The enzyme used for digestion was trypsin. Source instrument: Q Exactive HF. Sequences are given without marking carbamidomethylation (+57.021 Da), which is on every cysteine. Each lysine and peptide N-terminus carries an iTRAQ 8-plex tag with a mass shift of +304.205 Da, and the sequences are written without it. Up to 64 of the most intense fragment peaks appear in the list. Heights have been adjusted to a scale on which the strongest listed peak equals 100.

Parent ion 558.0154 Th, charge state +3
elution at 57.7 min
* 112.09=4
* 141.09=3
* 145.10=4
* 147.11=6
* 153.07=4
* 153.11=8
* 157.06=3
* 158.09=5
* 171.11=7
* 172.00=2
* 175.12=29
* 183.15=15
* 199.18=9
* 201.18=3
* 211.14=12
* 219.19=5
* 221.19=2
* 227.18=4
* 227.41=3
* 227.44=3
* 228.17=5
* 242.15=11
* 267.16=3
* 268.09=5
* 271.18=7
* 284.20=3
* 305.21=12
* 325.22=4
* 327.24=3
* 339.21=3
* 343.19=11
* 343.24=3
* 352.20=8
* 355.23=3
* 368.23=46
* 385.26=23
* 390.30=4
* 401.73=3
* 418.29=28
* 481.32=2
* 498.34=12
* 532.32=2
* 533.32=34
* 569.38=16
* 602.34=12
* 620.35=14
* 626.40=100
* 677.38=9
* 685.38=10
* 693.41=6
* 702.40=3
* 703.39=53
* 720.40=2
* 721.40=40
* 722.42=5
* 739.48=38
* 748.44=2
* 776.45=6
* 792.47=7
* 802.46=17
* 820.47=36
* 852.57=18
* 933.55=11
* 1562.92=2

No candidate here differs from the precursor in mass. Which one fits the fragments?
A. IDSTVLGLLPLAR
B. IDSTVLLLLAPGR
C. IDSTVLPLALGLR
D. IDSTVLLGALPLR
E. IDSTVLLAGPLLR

Option D.

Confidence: 99%
Peaks accounted for: 175.12 [y1], 385.26 [y3], 498.34 [y4], 569.38 [y5], 626.40 [y6], 739.48 [y7], 852.57 [y8], 418.29 [b1], 533.32 [b2], 620.35 [b3], 721.40 [b4], 820.47 [b5], 933.55 [b6], 158.09 [y1-NH3], 271.18 [y2-NH3], 368.23 [y3-NH3], 481.32 [y4-NH3], 602.34 [b3-H2O], 703.39 [b4-H2O], 802.46 [b5-H2O], 390.30 [a1], 693.41 [a4], 792.47 [a5], 171.11 [internal-LG], 183.15 [internal-LP-CO], 199.18 [internal-LL-CO], 211.14 [internal-LP], 227.18 [internal-LL], 242.15 [internal-LGA], 284.20 [internal-LLG], 339.21 [internal-GALP], 355.23 [internal-LLGA], 112.09 [Imm-R-NH3], 305.21 [whole tag]